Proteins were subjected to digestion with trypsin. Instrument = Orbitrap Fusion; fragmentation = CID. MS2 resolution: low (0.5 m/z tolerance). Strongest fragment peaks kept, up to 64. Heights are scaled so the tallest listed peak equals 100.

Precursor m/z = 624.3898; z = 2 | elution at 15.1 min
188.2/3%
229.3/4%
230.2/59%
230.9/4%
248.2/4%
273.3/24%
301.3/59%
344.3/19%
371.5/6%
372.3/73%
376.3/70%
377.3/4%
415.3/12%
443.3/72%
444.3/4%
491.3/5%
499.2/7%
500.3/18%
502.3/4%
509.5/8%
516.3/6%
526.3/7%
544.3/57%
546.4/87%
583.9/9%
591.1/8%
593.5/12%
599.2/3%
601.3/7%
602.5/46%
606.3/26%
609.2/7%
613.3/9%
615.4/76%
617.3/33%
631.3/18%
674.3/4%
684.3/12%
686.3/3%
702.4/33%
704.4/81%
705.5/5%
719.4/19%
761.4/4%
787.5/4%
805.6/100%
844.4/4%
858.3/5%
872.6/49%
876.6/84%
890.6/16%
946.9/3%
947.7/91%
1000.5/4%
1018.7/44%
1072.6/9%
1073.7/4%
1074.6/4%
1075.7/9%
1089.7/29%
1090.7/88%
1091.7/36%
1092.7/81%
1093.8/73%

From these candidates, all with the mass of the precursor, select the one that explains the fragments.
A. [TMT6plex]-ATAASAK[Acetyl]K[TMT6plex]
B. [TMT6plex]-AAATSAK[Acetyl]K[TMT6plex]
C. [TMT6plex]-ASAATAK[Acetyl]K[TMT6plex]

Answer: B

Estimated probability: 0.99
Assigned peaks:
  805.6 y5
  947.7 y7
  546.4 y2
  876.6 y6
  704.4 y4
  615.4 p-H2O^2
  372.3 b2
  443.3 b3
  376.3 y1
  301.3 b1
  544.3 b4
  872.6 b7
  617.3 y3
  702.4 b6
  273.3 a1
  344.3 a2
  631.3 b5
  684.3 b6-H2O
  415.3 a3
  613.3 b5-H2O
  526.3 b4-H2O
  516.3 a4
  705.5 y4 iso1
  787.5 y5-H2O
  377.3 y1 iso1
  444.3 b3 iso1